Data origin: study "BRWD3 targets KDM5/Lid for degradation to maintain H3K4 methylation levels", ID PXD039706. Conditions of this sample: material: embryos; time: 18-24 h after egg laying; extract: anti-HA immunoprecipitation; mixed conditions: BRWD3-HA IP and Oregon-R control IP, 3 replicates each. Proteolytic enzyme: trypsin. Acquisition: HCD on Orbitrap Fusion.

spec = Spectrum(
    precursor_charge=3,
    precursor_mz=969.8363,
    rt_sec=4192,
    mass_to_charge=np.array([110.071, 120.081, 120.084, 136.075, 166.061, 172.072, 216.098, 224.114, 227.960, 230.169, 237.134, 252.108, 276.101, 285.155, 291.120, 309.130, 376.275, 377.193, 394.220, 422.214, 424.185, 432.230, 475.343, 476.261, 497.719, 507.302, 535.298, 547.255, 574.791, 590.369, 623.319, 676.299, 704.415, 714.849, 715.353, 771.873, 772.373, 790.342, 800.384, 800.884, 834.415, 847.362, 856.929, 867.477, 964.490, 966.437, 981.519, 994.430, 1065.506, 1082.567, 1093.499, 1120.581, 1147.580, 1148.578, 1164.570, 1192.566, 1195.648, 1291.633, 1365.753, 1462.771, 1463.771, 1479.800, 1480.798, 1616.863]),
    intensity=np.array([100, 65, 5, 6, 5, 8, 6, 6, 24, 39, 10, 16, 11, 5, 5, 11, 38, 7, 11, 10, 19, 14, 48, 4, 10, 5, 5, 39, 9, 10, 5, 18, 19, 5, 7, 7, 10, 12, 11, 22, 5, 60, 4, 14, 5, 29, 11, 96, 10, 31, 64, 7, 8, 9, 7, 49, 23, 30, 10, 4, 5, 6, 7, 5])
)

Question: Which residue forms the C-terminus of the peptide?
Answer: Lysine, symbol K.

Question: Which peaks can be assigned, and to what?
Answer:
y1 +K(tmt): 376.275
y2 +V: 475.343
y3 +D: 590.369
y4 +N: 704.415
y5 +Y: 867.477
y6 +N: 981.519
y7 +T: 1082.567
y8 +I: 1195.648
y10 +GI: 1365.753
y11 +N: 1479.800
y12 +H: 1616.863
b2 +(tmt)-SD: 432.230
b3 +D: 547.255
b4 +E: 676.299
b5 +N: 790.342
b6 +G: 847.362
b7 +F: 994.430
b8 +V: 1093.499
b9 +V: 1192.566
b10 +V: 1291.633
b11++ +H: 714.849
b12++ +N: 771.873
b13++ +G: 800.384
b14++ +I: 856.929
y6-NH3: 964.490
y11-NH3: 1462.771
a7: 966.437
a8: 1065.506
a9: 1164.570
int. NG: 172.072
int. TN: 216.098
int. HN-CO: 224.114
int. VH: 237.134
int. HN: 252.108
int. NGI: 285.155
int. HNG: 309.130
int. HNGI: 422.214
Imm-H: 110.071
Imm-F: 120.081
Imm-Y: 136.075
cleaved tag: 230.169
b11++ isotope: 715.353
b12++ isotope: 772.373
y11-NH3 isotope: 1463.771
y11 isotope: 1480.798

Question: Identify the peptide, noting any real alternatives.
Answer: (tmt)-SDDENGFVVVHNGIITNYNDVK(tmt)
Confidence: 99%
Also possible: none found

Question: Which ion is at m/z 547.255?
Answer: m/z 547.255 is identified as b3, representing the first 3 residues (SDD), charge 1+.

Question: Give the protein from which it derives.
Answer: glutamine--fructose-6-phosphate transaminase (isomerizing) (Gfat1, Q9Y093), residues 106 to 127 (shared; other genes: 1).

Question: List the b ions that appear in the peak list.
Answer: b2, b3, b4, b5, b6, b7, b8, b9, b10, b11, b12, b13 and b14.

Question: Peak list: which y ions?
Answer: y1, y2, y3, y4, y5, y6, y7, y8, y10, y11 and y12.